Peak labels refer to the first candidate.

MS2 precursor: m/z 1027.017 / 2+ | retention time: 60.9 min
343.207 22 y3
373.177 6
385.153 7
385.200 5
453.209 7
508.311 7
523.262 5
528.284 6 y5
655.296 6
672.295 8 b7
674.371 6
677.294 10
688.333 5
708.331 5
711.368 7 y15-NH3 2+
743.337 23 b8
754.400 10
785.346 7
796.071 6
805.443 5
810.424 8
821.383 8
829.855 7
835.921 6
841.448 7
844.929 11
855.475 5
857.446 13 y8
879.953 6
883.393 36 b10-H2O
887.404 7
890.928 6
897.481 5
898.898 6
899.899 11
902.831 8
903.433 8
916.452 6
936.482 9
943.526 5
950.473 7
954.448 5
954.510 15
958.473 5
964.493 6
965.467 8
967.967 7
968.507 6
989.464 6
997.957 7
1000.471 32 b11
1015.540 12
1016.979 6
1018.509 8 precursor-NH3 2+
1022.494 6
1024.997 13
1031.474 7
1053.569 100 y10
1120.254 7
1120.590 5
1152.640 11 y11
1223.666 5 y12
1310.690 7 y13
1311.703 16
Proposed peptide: [-17.0265]-QLFGEGGASAVPVTEVGQPAR
Assignment confidence: probable, 90%
Modified residues: cyclisation to pyroglutamate on the N-terminus
Explained intensity: 43%
Cleavages seen: 8 of 20

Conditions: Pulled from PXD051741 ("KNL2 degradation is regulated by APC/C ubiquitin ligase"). The sample was sourced from Arabidopsis thaliana. Sample conditions: extract: IgG bead affinity purification, in-gel tryptic digest. Digestion: trypsin. Instrument: maXis.